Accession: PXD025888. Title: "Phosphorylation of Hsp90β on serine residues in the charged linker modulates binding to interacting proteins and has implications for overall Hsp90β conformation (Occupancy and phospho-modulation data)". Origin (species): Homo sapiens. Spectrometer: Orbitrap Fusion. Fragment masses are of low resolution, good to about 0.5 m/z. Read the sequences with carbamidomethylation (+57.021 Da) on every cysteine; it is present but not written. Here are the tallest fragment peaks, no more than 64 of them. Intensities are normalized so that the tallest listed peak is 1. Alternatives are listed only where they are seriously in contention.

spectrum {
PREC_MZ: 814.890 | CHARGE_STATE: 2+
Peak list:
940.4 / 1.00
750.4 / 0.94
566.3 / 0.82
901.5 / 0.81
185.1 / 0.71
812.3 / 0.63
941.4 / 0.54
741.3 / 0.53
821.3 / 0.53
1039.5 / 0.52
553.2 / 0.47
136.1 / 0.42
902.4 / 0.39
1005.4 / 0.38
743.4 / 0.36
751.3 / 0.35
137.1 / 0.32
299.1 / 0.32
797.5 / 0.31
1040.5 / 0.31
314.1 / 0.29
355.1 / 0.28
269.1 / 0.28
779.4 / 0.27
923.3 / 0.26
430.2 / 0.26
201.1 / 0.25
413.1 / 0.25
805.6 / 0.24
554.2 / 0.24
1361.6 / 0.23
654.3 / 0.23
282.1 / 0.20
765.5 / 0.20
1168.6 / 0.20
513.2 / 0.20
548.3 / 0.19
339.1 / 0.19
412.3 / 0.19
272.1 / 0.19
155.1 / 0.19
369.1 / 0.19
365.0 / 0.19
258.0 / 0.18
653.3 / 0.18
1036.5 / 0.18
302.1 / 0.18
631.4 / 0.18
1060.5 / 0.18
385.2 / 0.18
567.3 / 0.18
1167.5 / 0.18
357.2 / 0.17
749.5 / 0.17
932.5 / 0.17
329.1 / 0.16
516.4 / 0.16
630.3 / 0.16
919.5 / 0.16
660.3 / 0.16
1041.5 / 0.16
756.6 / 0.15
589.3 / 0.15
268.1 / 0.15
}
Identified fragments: {"immonium Y": 136.1, "y1": 155.1, "b2-NH3": 185.1, "y3-NH3": 282.1, "y3": 299.1, "b3": 365.0, "y4": 412.3, "y6-H2O": 548.3, "y6": 566.3, "y6 13C": 567.3, "y7": 653.3, "y8": 750.4, "y8 13C": 751.3, "y9": 821.3, "y10-NH3": 932.5, "y11": 1036.5}
Putative IDs:
- NSYNNSQAPSPGLGSK[Label:13C(6)15N(2)] (near certain, 99%)
PTMs: a heavy SILAC label on K16; Elemental formula: C61[13C]6H105N19[15N]2O26; Monoisotopic mass: 1627.7682 Da; Share of listed intensity explained: 30%; From protein: AF4/FMR2 family member 4 (AFF4, Q9UHB7); Species: Homo sapiens; Precursor neutral mass: 1627.765 Da; Stretches of unproven order: N1-Y3, S6-Q7, P11-G12, G14-S15